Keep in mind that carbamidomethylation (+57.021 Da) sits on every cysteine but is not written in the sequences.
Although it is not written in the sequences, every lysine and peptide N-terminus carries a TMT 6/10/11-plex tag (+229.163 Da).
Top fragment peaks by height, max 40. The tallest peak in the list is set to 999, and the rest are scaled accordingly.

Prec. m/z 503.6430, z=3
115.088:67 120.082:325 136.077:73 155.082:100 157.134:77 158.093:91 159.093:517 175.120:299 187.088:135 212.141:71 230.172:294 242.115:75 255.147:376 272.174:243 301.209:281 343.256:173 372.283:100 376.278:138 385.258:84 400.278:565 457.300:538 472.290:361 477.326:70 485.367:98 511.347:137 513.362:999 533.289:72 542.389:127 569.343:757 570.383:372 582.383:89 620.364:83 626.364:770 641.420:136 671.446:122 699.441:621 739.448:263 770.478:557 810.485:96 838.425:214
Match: AVLWALGPSLPR
ID confidence: very strong, 99%
Bond coverage: 11 of 11; Observed mass: 1507.907 Da
Fragment matches:
internal GP: 155.082
y1-17: 158.093
immonium W: 159.093
y1: 175.120
intact tag: 230.172
internal GPS: 242.115
y2-17: 255.147
y2: 272.174
b1: 301.209
a2: 372.283
y3: 385.258
b2: 400.278
y4: 472.290
a3: 485.367
b3: 513.362
y5: 569.343
y6: 626.364
a4: 671.446
b4: 699.441
y7: 739.448
b5: 770.478
y8: 810.485

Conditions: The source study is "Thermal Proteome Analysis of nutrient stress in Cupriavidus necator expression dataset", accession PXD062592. Sample: Cupriavidus necator H16. Digestion was done with trypsin. Acquired on Q Exactive. Fragments with a clear isotope pattern were recalculated as singly charged ions.